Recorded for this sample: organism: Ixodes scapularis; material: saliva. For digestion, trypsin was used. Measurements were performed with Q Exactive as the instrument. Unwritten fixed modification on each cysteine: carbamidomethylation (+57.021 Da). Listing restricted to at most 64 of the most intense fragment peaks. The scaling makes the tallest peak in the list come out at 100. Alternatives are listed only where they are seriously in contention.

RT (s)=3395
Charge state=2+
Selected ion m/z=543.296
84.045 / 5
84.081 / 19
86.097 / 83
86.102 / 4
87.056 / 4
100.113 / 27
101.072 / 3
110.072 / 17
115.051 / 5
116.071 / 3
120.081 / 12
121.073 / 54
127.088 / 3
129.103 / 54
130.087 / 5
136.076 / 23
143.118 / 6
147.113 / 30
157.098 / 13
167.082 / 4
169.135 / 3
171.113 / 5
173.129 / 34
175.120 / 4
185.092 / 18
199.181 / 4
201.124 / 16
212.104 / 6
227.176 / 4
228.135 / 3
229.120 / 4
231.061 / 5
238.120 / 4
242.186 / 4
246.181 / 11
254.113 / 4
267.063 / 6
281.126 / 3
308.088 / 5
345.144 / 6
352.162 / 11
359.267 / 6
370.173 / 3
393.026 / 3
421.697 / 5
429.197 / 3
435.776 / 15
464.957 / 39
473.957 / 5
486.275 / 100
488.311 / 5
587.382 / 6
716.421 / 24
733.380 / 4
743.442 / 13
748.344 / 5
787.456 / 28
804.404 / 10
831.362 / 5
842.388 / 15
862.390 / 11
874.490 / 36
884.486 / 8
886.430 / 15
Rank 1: GGPSAEVELVK 99%
Elemental formula: C47H80N12O17 | Monoisotopic mass: 1084.5764 Da | Share of listed intensity explained: 56% | Backbone bonds with an ion: 9 of 10 | From protein: Pyruvate kinase (IscW_ISCW020197, B7Q0D5) | Neutral mass: 1084.577 Da | Residues whose order the peaks leave open: none
Fragment matches:
| m/z | ion |
|---|---|
| 84.05 | immonium E-18 |
| 84.08 | immonium K-17 |
| 86.10 | immonium L/I |
| 87.06 | a2 |
| 115.05 | b2 |
| 129.10 | y1-18 |
| 130.09 | y1-17 |
| 147.11 | y1 |
| 157.10 | int. PS-28 |
| 167.08 | int. PS-18 |
| 185.09 | int. PS |
| 201.12 | int. EV-28 |
| 212.10 | b3 |
| 229.12 | int. EV |
| 246.18 | y2 |
| 281.13 | b4-18 |
| 352.16 | b5-18 |
| 359.27 | y3 |
| 370.17 | b5 |
| 429.20 | int. AEVE |
| 486.28 | y9^2 |
| 488.31 | y4 |
| 587.38 | y5 |
| 716.42 | y6 |
| 787.46 | y7 |
| 874.49 | y8 |